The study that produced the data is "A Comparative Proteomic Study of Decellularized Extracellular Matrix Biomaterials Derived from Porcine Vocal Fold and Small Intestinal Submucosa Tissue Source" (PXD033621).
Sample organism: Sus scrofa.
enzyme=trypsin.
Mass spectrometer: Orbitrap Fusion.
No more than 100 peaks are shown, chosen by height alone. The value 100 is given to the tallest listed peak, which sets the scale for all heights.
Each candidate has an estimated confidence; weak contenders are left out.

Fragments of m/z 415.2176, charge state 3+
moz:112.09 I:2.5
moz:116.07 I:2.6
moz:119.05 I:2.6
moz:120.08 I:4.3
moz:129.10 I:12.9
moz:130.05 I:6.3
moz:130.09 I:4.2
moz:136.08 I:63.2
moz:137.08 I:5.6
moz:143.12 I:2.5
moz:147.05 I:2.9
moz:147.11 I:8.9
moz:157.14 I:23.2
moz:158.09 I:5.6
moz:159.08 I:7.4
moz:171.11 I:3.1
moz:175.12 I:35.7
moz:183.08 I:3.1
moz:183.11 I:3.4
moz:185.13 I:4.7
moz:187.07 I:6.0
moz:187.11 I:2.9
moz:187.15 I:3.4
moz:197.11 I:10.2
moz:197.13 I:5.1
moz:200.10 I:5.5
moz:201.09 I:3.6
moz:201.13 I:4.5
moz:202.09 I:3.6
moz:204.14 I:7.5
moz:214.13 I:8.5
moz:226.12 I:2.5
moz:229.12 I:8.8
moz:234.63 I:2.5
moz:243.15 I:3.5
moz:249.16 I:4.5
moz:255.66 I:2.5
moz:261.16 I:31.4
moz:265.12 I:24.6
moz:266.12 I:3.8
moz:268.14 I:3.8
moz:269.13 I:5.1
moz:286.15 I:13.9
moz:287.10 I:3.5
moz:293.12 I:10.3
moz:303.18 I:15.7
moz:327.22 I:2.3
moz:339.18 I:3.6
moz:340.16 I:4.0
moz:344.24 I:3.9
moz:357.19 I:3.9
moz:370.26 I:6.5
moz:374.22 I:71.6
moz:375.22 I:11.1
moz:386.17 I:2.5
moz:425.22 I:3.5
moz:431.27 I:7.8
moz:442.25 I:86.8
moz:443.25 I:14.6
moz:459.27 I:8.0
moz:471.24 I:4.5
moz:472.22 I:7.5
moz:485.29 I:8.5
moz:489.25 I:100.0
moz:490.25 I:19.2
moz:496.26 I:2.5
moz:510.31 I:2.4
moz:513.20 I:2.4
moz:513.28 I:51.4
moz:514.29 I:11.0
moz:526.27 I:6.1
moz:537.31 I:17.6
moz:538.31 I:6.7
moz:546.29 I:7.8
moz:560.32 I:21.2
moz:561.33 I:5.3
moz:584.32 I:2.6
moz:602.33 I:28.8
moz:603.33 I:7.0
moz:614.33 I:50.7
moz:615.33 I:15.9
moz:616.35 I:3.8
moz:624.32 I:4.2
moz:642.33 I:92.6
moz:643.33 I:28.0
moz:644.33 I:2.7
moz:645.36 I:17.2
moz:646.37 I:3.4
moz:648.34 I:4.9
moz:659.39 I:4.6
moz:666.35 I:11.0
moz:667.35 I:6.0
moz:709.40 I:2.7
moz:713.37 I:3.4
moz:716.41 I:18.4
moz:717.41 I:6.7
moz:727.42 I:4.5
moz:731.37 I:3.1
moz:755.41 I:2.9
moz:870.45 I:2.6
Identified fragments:
Imm-R-17	112.09
y_1-17	158.09
DA-28 internal	159.08
y_1	175.12
AE-18 internal	183.08
DA internal	187.07
b_2-17	197.11
AQ internal	200.10
AE internal	201.09
LD-28 internal	201.13
b_2	214.13
LD internal	229.12
y_2-17	286.15
y_2	303.18
b_3	327.22
y_3-17	357.19
y_3	374.22
y_3 13C	375.22
b_4-17	425.22
b_4	442.25
b_4 13C	443.25
b_9^2	471.24
y_4-17	472.22
a_5	485.29
y_4	489.25
y_4 13C	490.25
b_5-17	496.26
b_5	513.28
b_5 13C	514.29
b_10-18^2	526.27
y_5-18	584.32
y_5	602.33
y_5 13C	603.33
a_6	614.33
a_6 13C	615.33
b_6-18	624.32
b_6	642.33
b_6 13C	643.33
b_6 13C2	644.33
y_6-18	713.37
a_7	727.42
y_6	731.37
b_7	755.41
b_8	870.45
Suggested sequence: GRLDAELDAQR
ID confidence: 99%
Monoisotopic mass: 1242.6317 Da; Mass error: -0.6 ppm; Cleavages seen: 9 of 10; Order not fixed by the main ion series: G1-R2